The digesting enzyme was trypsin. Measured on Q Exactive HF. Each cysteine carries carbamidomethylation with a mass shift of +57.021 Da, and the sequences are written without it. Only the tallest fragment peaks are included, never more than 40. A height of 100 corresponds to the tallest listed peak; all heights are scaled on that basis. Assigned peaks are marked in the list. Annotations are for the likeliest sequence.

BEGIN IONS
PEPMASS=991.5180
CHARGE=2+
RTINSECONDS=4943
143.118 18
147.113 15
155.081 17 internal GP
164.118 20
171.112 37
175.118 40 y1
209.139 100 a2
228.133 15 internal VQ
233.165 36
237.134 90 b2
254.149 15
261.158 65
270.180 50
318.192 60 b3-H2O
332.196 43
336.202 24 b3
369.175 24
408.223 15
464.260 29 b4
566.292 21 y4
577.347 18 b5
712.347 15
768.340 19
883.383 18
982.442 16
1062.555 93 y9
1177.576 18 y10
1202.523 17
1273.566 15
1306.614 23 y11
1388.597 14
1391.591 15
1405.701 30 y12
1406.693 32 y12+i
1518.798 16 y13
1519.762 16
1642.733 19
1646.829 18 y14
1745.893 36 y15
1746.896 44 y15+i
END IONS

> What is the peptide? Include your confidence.
HVVQIVEDGPTQLYIDR (high)